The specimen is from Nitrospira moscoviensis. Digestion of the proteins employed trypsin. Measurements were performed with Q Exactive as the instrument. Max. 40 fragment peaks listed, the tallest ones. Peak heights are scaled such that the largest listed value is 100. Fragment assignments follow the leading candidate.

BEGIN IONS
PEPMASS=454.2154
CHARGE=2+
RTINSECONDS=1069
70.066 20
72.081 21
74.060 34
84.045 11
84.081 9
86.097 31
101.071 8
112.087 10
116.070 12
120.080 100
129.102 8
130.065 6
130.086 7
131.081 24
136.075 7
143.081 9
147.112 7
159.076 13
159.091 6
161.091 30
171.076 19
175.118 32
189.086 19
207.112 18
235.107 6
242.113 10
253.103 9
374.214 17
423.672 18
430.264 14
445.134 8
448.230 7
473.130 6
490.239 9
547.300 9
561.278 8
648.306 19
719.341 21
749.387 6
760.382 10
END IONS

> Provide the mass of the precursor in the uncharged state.
Using (m/z − 1.00728) × 2, the mass is 906.416 Da.

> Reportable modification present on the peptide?
None to report.

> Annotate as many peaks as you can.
{"a1": 74.060, "immonium E-H2O": 84.045, "immonium R-NH3": 112.087, "immonium W": 159.091, "a2": 161.091, "b2-H2O": 171.076, "y1": 175.118, "b2": 189.086, "b3-H2O": 242.113, "y3": 490.239, "y4": 561.278, "y5": 648.306, "y6": 719.341}

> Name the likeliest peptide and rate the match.
- TSASAWER - very high, 99%

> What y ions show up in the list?
y1, y3, y4, y5 and y6.

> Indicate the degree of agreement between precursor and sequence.
Calculation gives m/z 454.2170, hence an error of -3.6 ppm.